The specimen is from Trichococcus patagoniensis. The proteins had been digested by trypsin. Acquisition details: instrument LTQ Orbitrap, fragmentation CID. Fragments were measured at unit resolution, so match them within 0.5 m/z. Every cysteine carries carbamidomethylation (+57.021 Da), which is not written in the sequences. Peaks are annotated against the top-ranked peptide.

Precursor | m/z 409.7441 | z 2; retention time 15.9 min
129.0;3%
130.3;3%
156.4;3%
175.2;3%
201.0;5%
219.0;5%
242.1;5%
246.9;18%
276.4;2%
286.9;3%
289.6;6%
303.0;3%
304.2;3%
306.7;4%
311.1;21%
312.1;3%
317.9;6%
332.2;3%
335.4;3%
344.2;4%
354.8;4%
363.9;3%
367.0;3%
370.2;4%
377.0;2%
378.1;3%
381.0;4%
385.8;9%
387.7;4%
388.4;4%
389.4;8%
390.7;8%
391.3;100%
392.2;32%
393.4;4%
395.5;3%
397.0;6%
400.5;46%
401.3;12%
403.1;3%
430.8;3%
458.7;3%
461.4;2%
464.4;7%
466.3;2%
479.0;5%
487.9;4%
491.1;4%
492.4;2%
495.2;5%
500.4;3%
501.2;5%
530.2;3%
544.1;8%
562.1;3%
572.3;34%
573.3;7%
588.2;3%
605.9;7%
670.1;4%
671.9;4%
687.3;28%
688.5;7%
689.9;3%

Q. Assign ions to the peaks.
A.
501.2,y4
572.3,y5 +A
687.3,y6 +D
246.9,b2 +MD
544.1,b5 +ALL
219.0,a2
400.5,prec-H2O++
573.3,y5 isotope

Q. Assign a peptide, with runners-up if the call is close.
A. MDALLKK
Confidence: very high, 99%

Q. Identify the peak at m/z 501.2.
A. mz=501.2; ion=y4; description=the last 4 residues (LLKK), charge 1+

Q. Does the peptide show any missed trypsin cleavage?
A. 1, on the C-terminal side of K6.

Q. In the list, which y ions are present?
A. y4, y5 and y6.